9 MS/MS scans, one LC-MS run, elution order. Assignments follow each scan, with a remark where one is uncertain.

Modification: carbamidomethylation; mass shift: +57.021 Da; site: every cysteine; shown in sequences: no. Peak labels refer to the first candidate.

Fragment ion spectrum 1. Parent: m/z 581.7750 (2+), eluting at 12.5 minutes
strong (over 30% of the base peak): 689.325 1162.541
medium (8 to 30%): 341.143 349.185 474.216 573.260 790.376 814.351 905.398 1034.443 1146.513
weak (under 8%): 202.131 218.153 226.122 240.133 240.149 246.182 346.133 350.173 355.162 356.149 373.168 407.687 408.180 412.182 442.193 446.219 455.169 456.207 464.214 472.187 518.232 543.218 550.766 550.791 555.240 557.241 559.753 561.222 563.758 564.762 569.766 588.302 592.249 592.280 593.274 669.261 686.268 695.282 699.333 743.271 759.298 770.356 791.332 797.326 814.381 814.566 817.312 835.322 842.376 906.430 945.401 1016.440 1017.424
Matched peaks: no assignments
Top candidate: unidentified

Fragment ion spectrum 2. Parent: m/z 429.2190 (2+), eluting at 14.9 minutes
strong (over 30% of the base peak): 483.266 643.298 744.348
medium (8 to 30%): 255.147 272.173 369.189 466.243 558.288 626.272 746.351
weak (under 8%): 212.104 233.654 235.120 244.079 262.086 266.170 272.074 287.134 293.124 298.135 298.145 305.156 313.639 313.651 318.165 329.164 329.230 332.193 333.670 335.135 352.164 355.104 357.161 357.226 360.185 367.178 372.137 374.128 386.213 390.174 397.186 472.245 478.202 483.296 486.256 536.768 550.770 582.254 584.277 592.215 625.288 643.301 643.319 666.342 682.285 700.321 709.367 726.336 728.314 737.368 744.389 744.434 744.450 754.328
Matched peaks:
272.173,y(2) +PR
386.213,y(3) +N
483.266,y(4) +P
643.298,y(5) +C
744.348,y(6) +T
255.147,y(2)-NH3
369.189,y(3)-NH3
466.243,y(4)-NH3
626.272,y(5)-NH3
313.639,y(5)-NH3^2
726.336,y(6)-H2O
357.161,b(3)-H2O
212.104,internal-PN
262.086,internal-TC
Top candidate: ITCPNPR
P(correct): 95%
Close rivals: -

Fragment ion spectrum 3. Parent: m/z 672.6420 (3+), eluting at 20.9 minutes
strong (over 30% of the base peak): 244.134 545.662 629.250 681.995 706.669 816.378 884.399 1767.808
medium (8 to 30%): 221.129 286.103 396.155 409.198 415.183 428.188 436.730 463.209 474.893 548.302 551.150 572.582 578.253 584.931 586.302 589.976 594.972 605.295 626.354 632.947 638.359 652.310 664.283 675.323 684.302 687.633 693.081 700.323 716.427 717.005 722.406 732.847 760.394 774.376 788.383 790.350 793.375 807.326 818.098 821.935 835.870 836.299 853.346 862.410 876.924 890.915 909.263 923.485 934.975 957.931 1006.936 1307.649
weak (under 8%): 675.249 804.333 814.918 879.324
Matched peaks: no assignments
Top candidate: none found

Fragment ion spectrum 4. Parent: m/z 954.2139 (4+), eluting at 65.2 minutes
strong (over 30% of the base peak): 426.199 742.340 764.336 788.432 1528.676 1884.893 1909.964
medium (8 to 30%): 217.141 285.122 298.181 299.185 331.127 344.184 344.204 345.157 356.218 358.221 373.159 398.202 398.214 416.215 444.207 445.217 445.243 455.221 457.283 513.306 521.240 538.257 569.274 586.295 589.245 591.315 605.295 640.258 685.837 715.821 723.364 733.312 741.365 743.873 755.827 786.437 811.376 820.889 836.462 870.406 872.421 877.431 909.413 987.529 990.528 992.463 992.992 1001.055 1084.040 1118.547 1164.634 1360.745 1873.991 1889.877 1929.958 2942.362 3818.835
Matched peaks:
605.295,y(5)
742.340,y(6) +H
870.406,y(8) +GA
715.821,y(14)^2
764.336,y(15)^2 +P
820.889,y(16)^2 +L
877.431,y(17)^2 +L
1884.893,y(18) +M
992.463,y(19)^2 +V
331.127,b(4)
444.207,b(5) +I
741.365,b(8) +PVT
1929.958,b(19)
755.827,y(15)-NH3^2
2942.362,y(28)-H2O
426.199,b(5)-H2O
723.364,b(8)-H2O
836.462,b(9)-H2O
416.215,a(5)
345.157,internal-NVM
457.283,internal-VMLL
Top candidate: EGGSIPVTLTFQEATGQNVMLLPVGSSDDGAHSQNEK
P(correct): 90%
Close rivals: -

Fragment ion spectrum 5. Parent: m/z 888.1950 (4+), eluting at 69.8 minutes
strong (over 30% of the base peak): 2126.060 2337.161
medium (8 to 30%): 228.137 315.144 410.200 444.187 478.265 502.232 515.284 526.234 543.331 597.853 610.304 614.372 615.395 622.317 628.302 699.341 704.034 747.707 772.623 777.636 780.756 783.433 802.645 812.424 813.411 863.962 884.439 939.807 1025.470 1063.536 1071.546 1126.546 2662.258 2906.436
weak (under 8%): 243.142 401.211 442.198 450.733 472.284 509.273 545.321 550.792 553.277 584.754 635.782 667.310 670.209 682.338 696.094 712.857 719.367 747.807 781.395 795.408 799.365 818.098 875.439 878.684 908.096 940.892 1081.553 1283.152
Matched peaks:
472.284,y(4)
543.331,y(5) +A
614.372,y(6) +A
783.433,y(15)^2
2126.060,y(20)
1063.536,y(20)^2
2337.161,y(22) +PN
884.439,y(25)^3 +SLN
628.302,b(5)
699.341,b(6) +A
812.424,b(7) +L
228.137,y(4)-NH3^2
610.304,b(5)-H2O
795.408,b(7)-NH3
1081.553,b(10)-H2O
401.211,a(3)
315.144,internal-WQ
410.200,internal-PNPT
Top candidate: ELWQAALSSLNPNPTDSCPLYLSHAAVAALPSR
P(correct): 90%
Close rivals: -

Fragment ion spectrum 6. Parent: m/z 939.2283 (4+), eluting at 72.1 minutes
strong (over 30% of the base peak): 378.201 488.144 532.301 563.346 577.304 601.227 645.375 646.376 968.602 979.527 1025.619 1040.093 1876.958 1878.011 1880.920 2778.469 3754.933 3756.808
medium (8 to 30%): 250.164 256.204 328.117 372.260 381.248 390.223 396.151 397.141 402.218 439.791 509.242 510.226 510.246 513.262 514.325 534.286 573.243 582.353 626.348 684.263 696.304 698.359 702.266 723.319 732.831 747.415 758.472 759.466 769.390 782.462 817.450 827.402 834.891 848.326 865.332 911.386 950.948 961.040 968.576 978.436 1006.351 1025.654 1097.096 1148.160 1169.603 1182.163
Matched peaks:
372.260,y(3) +KPK
532.301,y(4) +C
645.375,y(5) +I
758.472,y(6) +L
968.602,y(8) +PL
1025.619,y(9) +G
1097.096,y(20)^2
1182.163,y(22)^2 +AV
817.450,y(23)^3 +S
328.117,b(3) +DPD
488.144,b(4) +C
601.227,b(5) +L
702.266,b(6) +T
865.332,b(7) +Y
978.436,b(8) +L
684.263,b(6)-H2O
378.201,internal-LTY
381.248,internal-GPLL
402.218,internal-ICK
Top candidate: DPDCLTYLYYSAVDPIRDTNSGLVGPLLICKPK
P(correct): 90%
Close rivals: -

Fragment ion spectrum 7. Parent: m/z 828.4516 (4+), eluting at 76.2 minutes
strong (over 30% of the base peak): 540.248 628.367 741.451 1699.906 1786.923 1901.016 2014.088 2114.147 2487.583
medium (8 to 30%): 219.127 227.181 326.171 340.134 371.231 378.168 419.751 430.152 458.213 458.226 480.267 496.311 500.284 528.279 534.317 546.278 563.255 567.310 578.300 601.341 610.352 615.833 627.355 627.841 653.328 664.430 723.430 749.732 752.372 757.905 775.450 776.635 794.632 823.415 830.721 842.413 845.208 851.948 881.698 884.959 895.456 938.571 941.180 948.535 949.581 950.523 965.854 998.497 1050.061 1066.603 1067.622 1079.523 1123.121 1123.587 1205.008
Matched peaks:
601.341,y(5)
948.535,y(8) +PHL
1699.906,y(14)
567.310,y(14)^3
1786.923,y(15) +S
950.523,y(16)^2 +L
2114.147,y(18) +TL
628.367,b(6)
741.451,b(7) +I
371.231,b(7)^2
419.751,b(8)^2 +P
1066.603,b(10) +VE
884.959,y(15)-H2O^2
610.352,b(6)-H2O
723.430,b(7)-H2O
326.171,internal-PVE
Top candidate: KGELSIIPVEMTLLSPCLHMLPHLHFGLK
P(correct): 90%
Close rivals: -

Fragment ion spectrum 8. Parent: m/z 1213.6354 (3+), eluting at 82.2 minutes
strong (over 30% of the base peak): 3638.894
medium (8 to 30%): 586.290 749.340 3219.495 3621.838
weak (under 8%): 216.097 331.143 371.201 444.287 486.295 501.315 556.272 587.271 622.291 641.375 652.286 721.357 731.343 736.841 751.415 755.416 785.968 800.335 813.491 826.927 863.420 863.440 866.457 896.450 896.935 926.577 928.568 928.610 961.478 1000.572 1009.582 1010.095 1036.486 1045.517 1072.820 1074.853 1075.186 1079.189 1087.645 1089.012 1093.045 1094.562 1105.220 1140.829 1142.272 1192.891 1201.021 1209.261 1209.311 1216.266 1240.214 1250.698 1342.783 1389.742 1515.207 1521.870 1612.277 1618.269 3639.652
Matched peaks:
501.315,y(4)
813.491,y(7) +QAI
926.577,y(8) +I
1009.582,y(18)^2
1087.645,y(20)^2 +GV
216.097,b(2) +SQ
586.290,b(5) +IQE
749.340,b(6) +Y
1000.572,y(18)-H2O^2
731.343,b(6)-H2O
721.357,a(6)
3638.894,prec
Top candidate: SQIQEYIDYNGGPGVQHIALNTSNIIQAIVNLR
P(correct): 90%
Close rivals: -

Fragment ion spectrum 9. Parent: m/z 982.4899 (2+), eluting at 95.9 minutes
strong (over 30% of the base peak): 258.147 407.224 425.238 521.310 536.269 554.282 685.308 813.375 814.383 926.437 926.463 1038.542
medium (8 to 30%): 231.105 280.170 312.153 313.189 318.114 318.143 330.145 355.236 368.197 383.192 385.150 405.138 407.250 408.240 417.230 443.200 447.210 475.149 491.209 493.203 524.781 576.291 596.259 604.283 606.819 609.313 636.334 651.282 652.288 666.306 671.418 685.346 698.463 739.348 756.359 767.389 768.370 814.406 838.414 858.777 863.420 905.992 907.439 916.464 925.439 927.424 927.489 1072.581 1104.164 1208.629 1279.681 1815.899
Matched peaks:
521.310,y(4)
636.334,y(5) +D
767.389,y(6) +M
838.414,y(7) +A
925.439,y(8) +S
1038.542,y(9) +L
1208.629,y(11) +GL
1279.681,y(12) +A
425.238,b(4)
554.282,b(5) +E
756.359,b(7) +MA
813.375,b(8) +G
926.463,b(9) +L
258.147,y(2)-NH3
907.439,y(8)-H2O
407.224,b(4)-H2O
536.269,b(5)-H2O
318.114,internal-AMD
355.236,internal-AGLL
Top candidate: (pyro)-QIVTEMAGLLSAMDFVQK
P(correct): 99%
Close rivals: -

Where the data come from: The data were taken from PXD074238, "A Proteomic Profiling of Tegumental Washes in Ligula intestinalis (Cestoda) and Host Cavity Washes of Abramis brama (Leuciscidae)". The study characterises the host–parasite interface between Ligula intestinalis plerocercoids and their fish host, the common bream. Proteomes of tegumental washes from the parasite surface and of body cavity washes from infected and uninfected bream were compared, with each sample run in duplicate. Sample details: extract: PBS wash with protease inhibitors. Proteins were digested with trypsin. The mass spectrometer was timsTOF Pro.